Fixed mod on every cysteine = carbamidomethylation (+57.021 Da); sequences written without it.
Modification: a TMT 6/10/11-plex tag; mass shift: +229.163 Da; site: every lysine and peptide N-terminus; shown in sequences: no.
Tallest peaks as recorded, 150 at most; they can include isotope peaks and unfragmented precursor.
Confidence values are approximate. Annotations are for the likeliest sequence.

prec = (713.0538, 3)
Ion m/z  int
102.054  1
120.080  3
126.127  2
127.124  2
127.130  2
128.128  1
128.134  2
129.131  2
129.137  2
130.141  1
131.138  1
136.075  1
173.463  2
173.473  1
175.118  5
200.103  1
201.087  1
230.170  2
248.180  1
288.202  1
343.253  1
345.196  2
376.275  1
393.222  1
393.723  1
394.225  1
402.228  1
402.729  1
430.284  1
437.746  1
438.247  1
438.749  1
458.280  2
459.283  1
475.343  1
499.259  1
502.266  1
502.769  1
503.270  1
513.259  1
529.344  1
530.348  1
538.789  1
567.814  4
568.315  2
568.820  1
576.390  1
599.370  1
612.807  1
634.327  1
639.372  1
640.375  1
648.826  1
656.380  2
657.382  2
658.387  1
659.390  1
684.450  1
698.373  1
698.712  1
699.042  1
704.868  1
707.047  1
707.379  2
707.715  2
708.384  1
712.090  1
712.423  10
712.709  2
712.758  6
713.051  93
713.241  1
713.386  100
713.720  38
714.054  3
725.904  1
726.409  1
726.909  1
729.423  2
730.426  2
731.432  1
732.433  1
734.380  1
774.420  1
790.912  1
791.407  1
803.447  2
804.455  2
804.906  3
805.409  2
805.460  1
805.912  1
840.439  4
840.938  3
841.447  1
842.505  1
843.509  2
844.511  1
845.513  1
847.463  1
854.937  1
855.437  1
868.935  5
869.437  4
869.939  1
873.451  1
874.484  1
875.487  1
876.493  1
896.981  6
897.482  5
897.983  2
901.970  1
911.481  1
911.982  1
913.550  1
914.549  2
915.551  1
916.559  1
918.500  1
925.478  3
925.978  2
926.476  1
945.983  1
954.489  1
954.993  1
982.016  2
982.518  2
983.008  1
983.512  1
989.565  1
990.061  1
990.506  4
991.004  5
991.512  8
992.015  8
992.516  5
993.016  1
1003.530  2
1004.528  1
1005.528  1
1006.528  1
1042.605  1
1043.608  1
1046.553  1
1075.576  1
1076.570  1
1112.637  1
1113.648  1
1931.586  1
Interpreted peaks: none made
Shortlist: not identified
Precursor neutral mass: 2136.140 Da

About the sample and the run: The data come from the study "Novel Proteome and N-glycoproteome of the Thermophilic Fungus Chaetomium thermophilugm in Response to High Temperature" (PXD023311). Sample organism: Thermochaetoides thermophila. Sample details: strain: CGMCC 3.17990; material: mycelium; medium: CCM medium; time: 3 days growth; temperature: 30, 50 and 55 °C mixed in one TMT set; fraction: 9. The proteins underwent trypsin digestion. The mass spectrometer used was Q Exactive Plus, with HCD as the fragmentation method.